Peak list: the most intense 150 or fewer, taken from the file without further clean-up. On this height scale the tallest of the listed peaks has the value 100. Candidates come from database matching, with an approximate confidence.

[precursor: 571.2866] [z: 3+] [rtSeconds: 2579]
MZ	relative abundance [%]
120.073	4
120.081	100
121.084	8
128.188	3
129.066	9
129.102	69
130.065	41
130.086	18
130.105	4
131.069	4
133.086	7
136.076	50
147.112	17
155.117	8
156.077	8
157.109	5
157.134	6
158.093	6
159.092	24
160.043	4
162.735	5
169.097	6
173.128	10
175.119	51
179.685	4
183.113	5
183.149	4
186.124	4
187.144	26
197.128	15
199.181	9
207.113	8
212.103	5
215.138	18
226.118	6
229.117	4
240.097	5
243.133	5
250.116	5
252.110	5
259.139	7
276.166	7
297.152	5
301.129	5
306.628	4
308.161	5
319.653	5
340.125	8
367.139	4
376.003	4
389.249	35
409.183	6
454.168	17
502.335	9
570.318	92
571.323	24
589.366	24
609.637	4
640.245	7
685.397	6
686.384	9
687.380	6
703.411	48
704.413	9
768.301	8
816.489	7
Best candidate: SDHNWQQLNSILTR (99%)
Molecular formula: C73H114N24O24
Calculated monoisotopic mass: 1710.8438 Da
Cleavages seen: 11 of 13
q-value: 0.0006
Protein match: Midasin (XELAEV_18027277mg, A0A974HJW6)
Protein positions: 4387-4400
Protein's organism: Xenopus laevis
Residues the ladder does not order: S1-H3
Peak assignments:
157.109  y1-H2O+
158.093  y1-NH3+
159.092  Imm-W
175.119  y1+
186.124  y3-H2O++
259.139  y2-NH3+
276.166  y2+
340.125  b3+
389.249  y3+
454.168  b4+
502.335  y4+
589.366  y5+
640.245  b5+
685.397  y6-H2O+
686.384  y6-NH3+
703.411  y6+
704.413  y6+ isotope
768.301  b6+
816.489  y7+

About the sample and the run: The sample was taken from Xenopus laevis. Experimental condition: material: oocyte lysate, cross-linked, size-exclusion void-volume fractions; time: stage II oocyte. The protein sample was treated with trypsin for digestion. Instrument | Q Exactive.